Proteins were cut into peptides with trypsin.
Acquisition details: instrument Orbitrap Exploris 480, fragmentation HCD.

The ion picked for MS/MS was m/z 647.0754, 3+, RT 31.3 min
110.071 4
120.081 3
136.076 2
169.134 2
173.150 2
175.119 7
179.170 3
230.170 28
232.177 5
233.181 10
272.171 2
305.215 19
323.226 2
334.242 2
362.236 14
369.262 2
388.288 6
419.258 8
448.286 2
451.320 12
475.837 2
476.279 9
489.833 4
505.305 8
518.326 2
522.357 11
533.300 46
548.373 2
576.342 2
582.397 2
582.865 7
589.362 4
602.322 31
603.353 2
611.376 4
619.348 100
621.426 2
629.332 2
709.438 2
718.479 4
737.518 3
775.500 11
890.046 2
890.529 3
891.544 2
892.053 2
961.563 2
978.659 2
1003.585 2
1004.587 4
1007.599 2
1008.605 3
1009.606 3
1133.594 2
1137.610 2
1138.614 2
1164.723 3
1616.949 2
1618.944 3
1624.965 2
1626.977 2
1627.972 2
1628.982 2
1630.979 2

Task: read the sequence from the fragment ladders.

The precursor ion at m/z 647.0754 carries charge 3+, so its neutral mass is 1938.204 Da.

The y series is read from the C-terminus and starts from water plus a proton (19.018):
y1 451.320: +432.302 = K(+304.21)
y2 522.357: +71.037 = A
y3 621.426: +99.069 = V
y4 718.479: +97.053 = P
y5 775.500: +57.021 = G
y6 890.529: +115.029 = possibly D
y7 961.563: +71.034 = A
From: last y ion; to: whole peptide (MH+); difference: 977.65 = a gap, left open

b-ion series, N-terminus onward, starting at 1.007 (a proton):
b1 737.518: +736.511 = K(+304.21) with the terminal +304.21
b3 978.659: +241.141 = a gap that fits L/I + Q (order open)
b? 1164.723: +186.064 = a gap that fits W, or A + D, or E + G (order open)

Putting the steps together: [TMTpro]-K[TMTpro][241.141 Da]A[115.029 Da]GPVAK[TMTpro]. This is not a full sequence.

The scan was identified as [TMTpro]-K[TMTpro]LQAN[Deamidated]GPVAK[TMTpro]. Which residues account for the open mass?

LQ accounts for the 241.141 gap (calc. 241.143).
N[Deamidated] accounts for the 115.029 gap (calc. 115.027).
Calculated mass 1938.208 Da; observed 1938.204 Da.

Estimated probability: 99%
Peaks accounted for:
305.22	tag ion
369.26	b1++
451.32	y1
489.83	b3++
522.36	y2
582.87	b5++
611.38	b6++
621.43	y3
709.44	b8++
718.48	y4
737.52	b1
775.50	y5
890.53	y6
961.56	y7
978.66	b3
1164.72	b5